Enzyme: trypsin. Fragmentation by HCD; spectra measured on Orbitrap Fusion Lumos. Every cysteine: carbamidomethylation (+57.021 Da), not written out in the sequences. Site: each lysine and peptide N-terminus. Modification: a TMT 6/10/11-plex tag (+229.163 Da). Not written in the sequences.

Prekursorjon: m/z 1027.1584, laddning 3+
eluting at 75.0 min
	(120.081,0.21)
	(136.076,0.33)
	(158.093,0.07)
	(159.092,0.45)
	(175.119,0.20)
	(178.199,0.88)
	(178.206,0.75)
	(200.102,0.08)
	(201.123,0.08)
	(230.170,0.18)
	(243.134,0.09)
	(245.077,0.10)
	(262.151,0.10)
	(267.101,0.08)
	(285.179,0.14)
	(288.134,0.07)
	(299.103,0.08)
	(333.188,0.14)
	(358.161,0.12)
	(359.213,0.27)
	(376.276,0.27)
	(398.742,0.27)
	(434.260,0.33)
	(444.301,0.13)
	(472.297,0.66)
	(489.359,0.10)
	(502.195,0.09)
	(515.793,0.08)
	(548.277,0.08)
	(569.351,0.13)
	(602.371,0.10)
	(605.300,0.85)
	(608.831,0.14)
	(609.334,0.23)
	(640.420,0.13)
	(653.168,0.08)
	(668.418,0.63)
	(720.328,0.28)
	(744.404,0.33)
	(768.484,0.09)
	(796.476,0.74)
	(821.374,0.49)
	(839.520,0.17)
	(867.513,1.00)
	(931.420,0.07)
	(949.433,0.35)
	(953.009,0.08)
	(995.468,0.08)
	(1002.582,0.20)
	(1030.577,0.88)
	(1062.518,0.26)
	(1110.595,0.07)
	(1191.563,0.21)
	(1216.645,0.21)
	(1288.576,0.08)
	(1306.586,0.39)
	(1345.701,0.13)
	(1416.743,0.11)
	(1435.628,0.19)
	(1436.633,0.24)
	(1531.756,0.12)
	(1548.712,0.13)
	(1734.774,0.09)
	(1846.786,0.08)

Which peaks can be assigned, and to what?
y1	175.119
y2	262.151
y3	333.188
y5	548.277
y6	605.300
y7	720.328
y8	821.374
y9	949.433
y10	1062.518
y11	1191.563
y12	1306.586
y13	1435.628
y14	1548.712
y16	1734.774
b1	359.213
b2	472.297
b3	569.351
b4	668.418
b5	796.476
b6	867.513
b7	1030.577
b8	1216.645
b9	1345.701
b10	1416.743
b11	1531.756
y1-NH3	158.093
y9-H2O	931.420
y12-H2O	1288.576
y17-NH3	1846.786
a2	444.301
a4	640.420
a5	768.484
a6	839.520
a7	1002.582
internal-QA	200.102
internal-LE	243.134
internal-ED	245.077
internal-DLE	358.161
internal-WEAD	502.195
immonium Y	136.076
immonium W	159.092
intact tag	230.170
y13 isotope	1436.633

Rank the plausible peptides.
ELPVQAYWEADLEDELQTDGSQASR
Posterior probability: 0.99

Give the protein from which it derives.
BH3-interacting domain death agonist (Bid, P70444), residues 41 to 65.

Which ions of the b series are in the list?
b1, b2, b3, b4, b5, b6, b7, b8, b9, b10 and b11.

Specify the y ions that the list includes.
y1, y2, y3, y5, y6, y7, y8, y9, y10, y11, y12, y13, y14 and y16.